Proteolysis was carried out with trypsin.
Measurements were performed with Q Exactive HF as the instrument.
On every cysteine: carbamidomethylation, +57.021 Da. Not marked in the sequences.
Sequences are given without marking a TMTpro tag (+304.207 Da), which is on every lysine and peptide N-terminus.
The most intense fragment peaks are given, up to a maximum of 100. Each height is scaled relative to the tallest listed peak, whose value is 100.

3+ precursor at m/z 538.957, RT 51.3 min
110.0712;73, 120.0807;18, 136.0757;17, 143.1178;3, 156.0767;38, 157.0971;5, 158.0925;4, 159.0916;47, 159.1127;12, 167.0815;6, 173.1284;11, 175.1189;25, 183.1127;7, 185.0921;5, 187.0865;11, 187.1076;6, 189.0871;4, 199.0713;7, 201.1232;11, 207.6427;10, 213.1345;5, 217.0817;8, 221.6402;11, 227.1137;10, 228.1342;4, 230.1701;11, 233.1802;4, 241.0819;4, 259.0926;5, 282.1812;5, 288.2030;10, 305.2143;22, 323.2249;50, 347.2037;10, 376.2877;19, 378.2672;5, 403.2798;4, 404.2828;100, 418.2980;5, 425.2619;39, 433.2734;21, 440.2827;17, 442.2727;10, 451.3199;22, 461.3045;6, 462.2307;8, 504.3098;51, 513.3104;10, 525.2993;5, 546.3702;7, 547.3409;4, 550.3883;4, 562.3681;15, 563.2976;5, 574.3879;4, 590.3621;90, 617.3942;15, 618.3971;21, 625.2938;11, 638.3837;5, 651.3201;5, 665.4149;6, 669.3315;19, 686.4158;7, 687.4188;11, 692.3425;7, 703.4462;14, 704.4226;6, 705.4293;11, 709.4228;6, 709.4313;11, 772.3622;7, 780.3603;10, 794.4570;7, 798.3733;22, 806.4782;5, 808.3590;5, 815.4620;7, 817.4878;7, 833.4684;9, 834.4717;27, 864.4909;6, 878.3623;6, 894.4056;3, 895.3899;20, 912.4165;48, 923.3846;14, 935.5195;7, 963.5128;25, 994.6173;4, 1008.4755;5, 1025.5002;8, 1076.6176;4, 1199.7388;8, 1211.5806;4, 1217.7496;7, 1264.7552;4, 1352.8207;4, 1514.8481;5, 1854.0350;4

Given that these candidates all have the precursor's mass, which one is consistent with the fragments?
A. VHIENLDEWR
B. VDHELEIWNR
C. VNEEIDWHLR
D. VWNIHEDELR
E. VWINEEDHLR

Candidate E. Matched ions (b and y): 3 for A, 3 for B, 6 for C, 8 for D and 13 for E.

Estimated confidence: 0.99
Marked peaks:
| m/z | ion |
|---|---|
| 404.2828 | b1 |
| 590.3621 | b2 |
| 110.0712 | H immonium |
| 912.4165 | y7 |
| 159.0916 | W immonium |
| 425.2619 | y3 |
| 175.1189 | y1 |
| 798.3733 | y6 |
| 305.2143 | tag ion |
| 895.3899 | y7-NH3 |
| 376.2877 | a1 |
| 669.3315 | y5 |
| 562.3681 | a2 |
| 703.4462 | b3 |
| 780.3603 | y6-H2O |
| 288.2030 | y2 |
| 1025.5002 | y8 |
| 817.4878 | b4 |
| 213.1345 | y3++ |
| 259.0926 | int. EE |
| 1008.4755 | y8-NH3 |
| 651.3201 | y5-H2O |
| 241.0819 | int. EE-H2O |
| 1211.5806 | y9 |
| 228.1342 | int. IN |
| 158.0925 | y1-NH3 |
| 894.4056 | y7-H2O |